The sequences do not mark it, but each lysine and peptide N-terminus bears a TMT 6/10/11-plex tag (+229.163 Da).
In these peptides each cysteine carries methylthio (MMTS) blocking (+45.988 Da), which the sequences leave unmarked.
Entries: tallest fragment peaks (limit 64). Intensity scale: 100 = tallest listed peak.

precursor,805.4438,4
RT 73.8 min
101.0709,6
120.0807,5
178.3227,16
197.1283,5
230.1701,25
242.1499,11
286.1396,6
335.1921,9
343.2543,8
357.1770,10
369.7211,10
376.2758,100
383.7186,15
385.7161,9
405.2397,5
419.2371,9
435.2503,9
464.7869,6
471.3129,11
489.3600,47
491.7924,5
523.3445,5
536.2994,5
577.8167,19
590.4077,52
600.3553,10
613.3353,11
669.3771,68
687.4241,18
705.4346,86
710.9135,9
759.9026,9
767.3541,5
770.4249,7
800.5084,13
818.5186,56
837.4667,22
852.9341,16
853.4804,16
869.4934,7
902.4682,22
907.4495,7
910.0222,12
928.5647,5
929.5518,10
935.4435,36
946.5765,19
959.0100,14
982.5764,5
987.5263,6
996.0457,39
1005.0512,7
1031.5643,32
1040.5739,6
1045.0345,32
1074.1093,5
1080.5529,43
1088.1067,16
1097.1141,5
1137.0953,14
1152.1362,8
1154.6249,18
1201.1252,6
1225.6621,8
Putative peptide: LQES(ph)PAPEKGEVLGDALQLDTLK
Assignment confidence: confident
Modifications: phosphorylation on S4
Molecular formula: C131[13C]12H240N30[15N]3O47P
Explained intensity: 83%
Bond coverage: 18 of 22
Organism: Mus musculus
What each peak is:
101.0709,6 Q immonium
120.0807,5 n/a
178.3227,16 n/a
197.1283,5 n/a
230.1701,25 tag ion
242.1499,11 internal LQ
286.1396,6 internal GEV
335.1921,9 n/a
343.2543,8 b1
357.1770,10 internal QLD
369.7211,10 n/a
376.2758,100 y1
383.7186,15 n/a
385.7161,9 n/a
405.2397,5 n/a
419.2371,9 n/a
435.2503,9 n/a
464.7869,6 y6-H2O++
471.3129,11 b2
489.3600,47 y2
491.7924,5 n/a
523.3445,5 n/a
536.2994,5 n/a
577.8167,19 n/a
590.4077,52 y3
600.3553,10 b3
613.3353,11 n/a
669.3771,68 b4-H3PO4
687.4241,18 y4-H2O
705.4346,86 y4
710.9135,9 b9-H3PO4++
759.9026,9 b9++
767.3541,5 b4
770.4249,7 internal PEKGE
800.5084,13 y5-H2O
818.5186,56 y5
837.4667,22 b6-H3PO4
852.9341,16 b11++
853.4804,16 b12-H3PO4++
869.4934,7 internal PEKGEV
902.4682,22 b12++
907.4495,7 a6
910.0222,12 b13-H3PO4++
928.5647,5 y6-H2O
929.5518,10 y6-NH3
935.4435,36 b6
946.5765,19 y6
959.0100,14 b13++
982.5764,5 n/a
987.5263,6 b14++
996.0457,39 b15-H3PO4++
1005.0512,7 n/a
1031.5643,32 b16-H3PO4++
1040.5739,6 n/a
1045.0345,32 b15++
1074.1093,5 n/a
1080.5529,43 b16++
1088.1067,16 b17-H3PO4++
1097.1141,5 n/a
1137.0953,14 b17++
1152.1362,8 b18-H3PO4++
1154.6249,18 n/a
1201.1252,6 b18++
1225.6621,8 n/a

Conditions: The sample was prepared from Mus musculus. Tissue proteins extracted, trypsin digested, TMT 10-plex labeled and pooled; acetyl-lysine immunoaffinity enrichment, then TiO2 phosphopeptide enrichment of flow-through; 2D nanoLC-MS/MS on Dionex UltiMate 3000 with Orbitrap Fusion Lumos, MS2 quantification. Conditions of this sample: strain: C57BL/6J; material: quadriceps muscle; extract: TiO2 phosphopeptide enrichment (acetyl-lysine flow-through); sex: male; mixed groups: young, aged, aged + Corylin, pooled reference. Digestion: trypsin. The peptides were measured on Orbitrap Fusion Lumos.